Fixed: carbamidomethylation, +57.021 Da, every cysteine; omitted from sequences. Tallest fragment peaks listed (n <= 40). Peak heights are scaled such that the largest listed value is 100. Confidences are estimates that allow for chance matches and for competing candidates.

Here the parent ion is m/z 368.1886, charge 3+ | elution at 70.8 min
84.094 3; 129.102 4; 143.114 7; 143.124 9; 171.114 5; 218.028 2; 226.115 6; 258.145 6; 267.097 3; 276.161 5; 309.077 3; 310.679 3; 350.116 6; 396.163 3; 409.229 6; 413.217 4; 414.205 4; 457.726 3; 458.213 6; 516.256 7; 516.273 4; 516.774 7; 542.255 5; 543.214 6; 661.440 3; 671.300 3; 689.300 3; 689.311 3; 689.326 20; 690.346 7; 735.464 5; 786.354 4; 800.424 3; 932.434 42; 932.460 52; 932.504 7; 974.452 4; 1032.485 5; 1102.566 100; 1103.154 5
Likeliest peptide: AVDKFEHEK 0.99
Modifications: none
Explained intensity: 32%
Bond coverage: 6 of 8
Precursor neutral mass: 1101.544 Da
Order not fixed by the main ion series: D3-K4, E8-K9
Peak annotations: 413.217: y3 | 542.255: y4 | 689.326: y5 | 932.460: y7 | 516.256: y8²⁺ | 171.114: b2 | 690.346: b6 | 414.205: b7²⁺ | 129.102: y1-H2O | 457.726: y7-H2O²⁺ | 458.213: y7-NH3²⁺ | 258.145: a3

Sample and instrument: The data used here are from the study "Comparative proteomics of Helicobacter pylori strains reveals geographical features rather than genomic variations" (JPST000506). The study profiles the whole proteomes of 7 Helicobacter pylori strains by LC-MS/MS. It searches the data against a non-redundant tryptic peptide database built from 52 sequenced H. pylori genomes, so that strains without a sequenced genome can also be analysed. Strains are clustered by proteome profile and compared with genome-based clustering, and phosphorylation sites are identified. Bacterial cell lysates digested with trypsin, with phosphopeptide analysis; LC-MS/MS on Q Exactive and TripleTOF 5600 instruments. Conditions of this sample: organism: Helicobacter pylori. Cleavage enzyme: trypsin.